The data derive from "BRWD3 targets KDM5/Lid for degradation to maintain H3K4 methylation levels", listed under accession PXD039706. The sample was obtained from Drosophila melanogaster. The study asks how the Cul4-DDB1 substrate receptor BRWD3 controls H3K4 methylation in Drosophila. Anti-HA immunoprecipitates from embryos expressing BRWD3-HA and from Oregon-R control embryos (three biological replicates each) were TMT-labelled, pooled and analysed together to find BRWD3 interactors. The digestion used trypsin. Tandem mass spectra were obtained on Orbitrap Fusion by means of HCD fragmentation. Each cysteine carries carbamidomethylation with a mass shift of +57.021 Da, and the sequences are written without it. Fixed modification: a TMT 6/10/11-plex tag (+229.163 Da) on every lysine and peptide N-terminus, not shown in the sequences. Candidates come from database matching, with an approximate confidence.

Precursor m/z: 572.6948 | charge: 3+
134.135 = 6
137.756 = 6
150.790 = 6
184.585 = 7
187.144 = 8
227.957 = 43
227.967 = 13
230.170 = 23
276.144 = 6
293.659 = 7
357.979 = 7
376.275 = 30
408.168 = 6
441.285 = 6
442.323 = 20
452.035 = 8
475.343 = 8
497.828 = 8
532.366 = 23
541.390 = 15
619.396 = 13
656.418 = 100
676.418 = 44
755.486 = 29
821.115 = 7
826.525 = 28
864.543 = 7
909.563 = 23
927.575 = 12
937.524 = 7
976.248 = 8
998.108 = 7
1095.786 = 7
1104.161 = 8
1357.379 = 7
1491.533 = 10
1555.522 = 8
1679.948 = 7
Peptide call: LVVDVATLGSGVK [0.99]
Precursor mass error: +1.6 ppm; Matched intensity: 63%; Source protein: Cytosol aminopeptidase (S-Lap4, Q95R35); Residues: 386-398; Organism: Drosophila melanogaster; Residues whose order the peaks leave open: L1-V2
Labelled peaks: tag ion = 230.170; y1 = 376.275; b2 = 442.323; y2 = 475.343; y3 = 532.366; b3 = 541.390; y4 = 619.396; b4 = 656.418; y5 = 676.418; b5 = 755.486; b6 = 826.525; b7-H2O = 909.563; b7 = 927.575